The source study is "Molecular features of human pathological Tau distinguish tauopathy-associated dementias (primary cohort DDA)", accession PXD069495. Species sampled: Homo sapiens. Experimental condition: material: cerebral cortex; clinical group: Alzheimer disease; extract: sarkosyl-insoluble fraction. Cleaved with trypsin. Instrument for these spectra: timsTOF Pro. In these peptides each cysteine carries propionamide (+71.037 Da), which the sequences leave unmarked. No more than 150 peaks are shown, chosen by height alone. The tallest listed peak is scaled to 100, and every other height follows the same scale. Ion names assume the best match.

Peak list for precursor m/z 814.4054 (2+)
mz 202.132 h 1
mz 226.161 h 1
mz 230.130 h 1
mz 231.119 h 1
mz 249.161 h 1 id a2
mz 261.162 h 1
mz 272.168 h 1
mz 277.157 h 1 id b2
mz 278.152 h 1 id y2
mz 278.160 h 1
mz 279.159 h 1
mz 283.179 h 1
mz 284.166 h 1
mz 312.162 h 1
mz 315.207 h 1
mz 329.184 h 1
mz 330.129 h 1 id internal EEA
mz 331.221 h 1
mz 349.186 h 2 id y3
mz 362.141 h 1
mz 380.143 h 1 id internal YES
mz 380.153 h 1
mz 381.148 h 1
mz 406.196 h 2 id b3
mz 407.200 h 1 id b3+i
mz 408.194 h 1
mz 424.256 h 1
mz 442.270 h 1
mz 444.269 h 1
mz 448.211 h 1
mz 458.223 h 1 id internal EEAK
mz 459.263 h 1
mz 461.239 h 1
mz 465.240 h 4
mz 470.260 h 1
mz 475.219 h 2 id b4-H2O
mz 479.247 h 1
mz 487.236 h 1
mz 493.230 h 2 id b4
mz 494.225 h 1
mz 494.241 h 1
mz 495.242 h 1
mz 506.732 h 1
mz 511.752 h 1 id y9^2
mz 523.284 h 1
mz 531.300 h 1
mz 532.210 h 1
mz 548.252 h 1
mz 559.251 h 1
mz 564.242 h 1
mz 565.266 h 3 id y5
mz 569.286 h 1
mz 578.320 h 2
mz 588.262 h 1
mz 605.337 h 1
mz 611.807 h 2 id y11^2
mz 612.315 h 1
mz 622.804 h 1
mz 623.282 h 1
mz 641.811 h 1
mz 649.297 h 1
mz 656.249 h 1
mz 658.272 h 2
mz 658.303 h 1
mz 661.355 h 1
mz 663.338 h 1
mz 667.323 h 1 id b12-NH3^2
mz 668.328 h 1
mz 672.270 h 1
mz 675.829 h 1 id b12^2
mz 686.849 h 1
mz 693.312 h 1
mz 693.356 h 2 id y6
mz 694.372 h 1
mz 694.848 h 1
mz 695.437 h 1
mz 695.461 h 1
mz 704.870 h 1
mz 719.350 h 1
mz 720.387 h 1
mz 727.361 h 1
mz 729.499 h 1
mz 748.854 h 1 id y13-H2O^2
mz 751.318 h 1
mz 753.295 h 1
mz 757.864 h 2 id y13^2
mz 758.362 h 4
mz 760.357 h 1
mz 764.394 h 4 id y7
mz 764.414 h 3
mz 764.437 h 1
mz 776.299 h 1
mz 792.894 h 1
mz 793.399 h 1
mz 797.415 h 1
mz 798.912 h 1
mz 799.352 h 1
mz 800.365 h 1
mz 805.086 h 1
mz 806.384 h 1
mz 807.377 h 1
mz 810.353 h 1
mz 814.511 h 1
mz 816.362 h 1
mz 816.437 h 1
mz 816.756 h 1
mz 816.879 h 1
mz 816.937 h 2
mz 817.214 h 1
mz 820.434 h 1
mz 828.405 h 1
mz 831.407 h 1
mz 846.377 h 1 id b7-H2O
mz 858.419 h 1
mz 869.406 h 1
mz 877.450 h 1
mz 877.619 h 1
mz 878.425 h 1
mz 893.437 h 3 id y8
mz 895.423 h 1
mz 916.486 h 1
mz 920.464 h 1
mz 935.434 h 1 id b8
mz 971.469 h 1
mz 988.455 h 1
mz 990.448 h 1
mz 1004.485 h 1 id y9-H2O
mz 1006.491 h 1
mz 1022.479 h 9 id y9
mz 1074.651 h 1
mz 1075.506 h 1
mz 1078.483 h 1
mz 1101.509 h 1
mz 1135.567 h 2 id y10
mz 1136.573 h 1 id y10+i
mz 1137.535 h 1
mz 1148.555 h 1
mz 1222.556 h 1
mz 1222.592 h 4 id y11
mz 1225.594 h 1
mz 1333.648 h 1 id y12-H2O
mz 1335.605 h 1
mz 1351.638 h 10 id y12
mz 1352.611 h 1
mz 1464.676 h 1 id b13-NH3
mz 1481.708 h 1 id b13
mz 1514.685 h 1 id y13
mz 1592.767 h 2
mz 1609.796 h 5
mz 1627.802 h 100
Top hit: IYESIEEAKSEAMK
Probability correct: 0.99
Close rivals: none found
Calculated mass: 1626.7811 Da
Precursor mass error: +9.3 ppm
Share of listed intensity explained: 24%
Backbone bonds with an ion: 12 of 13
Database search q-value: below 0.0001
From protein: Rho-associated protein kinase 2 (ROCK2, O75116)
Measured neutral mass: 1626.796 Da
Residues the ladder does not order: S10-E11